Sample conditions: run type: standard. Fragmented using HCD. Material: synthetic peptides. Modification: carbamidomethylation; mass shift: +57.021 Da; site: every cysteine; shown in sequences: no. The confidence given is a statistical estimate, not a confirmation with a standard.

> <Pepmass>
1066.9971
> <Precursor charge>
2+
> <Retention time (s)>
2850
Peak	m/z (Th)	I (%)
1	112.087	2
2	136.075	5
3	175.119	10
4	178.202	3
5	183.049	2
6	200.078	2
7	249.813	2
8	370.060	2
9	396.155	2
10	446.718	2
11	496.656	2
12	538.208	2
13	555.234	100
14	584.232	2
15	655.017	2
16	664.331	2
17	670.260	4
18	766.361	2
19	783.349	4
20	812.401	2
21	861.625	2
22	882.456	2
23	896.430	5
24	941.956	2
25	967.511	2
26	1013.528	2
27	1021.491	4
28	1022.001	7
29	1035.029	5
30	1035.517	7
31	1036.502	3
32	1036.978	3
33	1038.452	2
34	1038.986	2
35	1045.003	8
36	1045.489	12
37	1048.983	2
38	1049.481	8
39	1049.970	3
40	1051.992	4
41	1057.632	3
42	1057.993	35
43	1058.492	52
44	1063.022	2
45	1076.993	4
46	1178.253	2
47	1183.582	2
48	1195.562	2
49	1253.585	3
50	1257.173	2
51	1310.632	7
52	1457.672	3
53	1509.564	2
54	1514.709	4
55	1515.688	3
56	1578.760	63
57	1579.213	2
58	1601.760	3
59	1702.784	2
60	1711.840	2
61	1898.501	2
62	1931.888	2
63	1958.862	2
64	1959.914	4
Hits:
- YSYTSGFGAFRILDCGYR [fairly confident]
Modified residues: only the fixed ones | Precursor error: +0.5 ppm | Share of listed intensity explained: 69% | Neutral mass: 2131.980 Da | Order taken from the database: Y1-S2, Y3-F7, G8-R11, C15-Y17
Assigned peaks:
- 112.087: immonium R-NH3
- 136.075: immonium Y
- 175.119: y1
- 396.155: b3-H2O
- 538.208: y4-NH3
- 555.234: y4
- 584.232: b5-H2O
- 664.331: y11++
- 670.260: y5
- 783.349: y6
- 896.430: y7
- 941.956: y16++
- 1057.993: prec-H2O++
- 1058.492: prec-NH3++
- 1310.632: y11-NH3
- 1514.709: y13-NH3
- 1578.760: b14
- 1601.760: y14-NH3
- 1702.784: y15-NH3
- 1958.862: b17